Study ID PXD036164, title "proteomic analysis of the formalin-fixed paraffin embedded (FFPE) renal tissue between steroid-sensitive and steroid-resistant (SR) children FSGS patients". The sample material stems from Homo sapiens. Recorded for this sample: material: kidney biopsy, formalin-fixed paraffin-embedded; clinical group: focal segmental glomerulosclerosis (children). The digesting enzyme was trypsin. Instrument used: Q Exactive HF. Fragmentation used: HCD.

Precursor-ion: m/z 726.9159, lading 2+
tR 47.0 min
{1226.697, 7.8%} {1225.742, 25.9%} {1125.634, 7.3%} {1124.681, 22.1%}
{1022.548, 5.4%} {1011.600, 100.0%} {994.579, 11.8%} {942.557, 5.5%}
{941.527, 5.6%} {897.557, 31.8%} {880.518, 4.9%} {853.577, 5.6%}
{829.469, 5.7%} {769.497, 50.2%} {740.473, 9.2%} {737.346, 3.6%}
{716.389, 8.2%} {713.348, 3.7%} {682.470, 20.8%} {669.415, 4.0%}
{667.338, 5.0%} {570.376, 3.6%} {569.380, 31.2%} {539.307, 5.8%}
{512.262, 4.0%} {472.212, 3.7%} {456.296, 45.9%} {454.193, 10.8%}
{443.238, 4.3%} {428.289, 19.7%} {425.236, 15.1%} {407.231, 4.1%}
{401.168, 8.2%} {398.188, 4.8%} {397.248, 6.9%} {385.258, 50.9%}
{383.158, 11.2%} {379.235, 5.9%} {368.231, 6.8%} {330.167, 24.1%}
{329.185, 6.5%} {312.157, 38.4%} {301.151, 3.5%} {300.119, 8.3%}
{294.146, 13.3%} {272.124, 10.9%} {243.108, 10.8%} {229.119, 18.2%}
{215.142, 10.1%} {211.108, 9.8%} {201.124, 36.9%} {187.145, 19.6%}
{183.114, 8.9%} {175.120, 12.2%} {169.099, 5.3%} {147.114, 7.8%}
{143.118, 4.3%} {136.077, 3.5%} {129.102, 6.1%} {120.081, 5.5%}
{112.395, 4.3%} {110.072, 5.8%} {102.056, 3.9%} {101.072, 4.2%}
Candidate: [Formyl]-GDVTAQIALQPALK (30%); else other (70%)
Annotated peaks: y4 = 428.289; b4-H2O = 383.158; a3 = 272.124; b5-H2O = 454.193; y7 = 740.473; b3 = 300.119; b4 = 401.168; y1 = 147.114; y1-H2O = 129.102; imm. Q = 101.072; b5 = 472.212; b7 = 713.348